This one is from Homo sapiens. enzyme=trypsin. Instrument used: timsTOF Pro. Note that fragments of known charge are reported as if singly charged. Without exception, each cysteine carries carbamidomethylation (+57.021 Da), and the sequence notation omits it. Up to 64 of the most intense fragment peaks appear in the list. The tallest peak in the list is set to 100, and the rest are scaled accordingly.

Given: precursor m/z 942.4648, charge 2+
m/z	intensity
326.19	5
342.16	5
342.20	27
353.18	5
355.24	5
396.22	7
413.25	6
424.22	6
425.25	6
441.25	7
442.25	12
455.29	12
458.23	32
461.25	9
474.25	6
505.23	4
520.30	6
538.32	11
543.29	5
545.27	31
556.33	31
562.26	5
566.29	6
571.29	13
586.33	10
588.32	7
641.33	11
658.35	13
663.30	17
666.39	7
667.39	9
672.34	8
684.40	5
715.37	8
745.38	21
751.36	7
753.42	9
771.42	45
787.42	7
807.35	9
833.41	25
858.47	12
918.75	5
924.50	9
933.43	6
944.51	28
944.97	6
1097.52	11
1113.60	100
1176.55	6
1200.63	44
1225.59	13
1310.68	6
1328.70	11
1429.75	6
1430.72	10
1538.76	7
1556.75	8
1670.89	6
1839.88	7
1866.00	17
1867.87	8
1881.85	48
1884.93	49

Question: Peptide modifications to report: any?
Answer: No, there is none to report.

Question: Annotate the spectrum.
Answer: 505.23 (y4) | 562.26 (y5) | 663.30 (y6) | 833.41 (y8) | 1097.52 (y10) | 1225.59 (y11) | 1556.75 (y14) | 441.25 (b5) | 588.32 (b6) | 787.42 (b8) | 1538.76 (y14-H2O) | 424.22 (b5-NH3) | 571.29 (b6-NH3) | 641.33 (b7-H2O) | 413.25 (a5)

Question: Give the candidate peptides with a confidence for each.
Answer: AAANLFAQTYGLTGSQDR [very strong]

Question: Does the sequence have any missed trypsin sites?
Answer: No site was missed.

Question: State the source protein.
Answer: Ubiquitin-like modifier-activating enzyme 1 (UBA1, P22314), residues 767 to 784.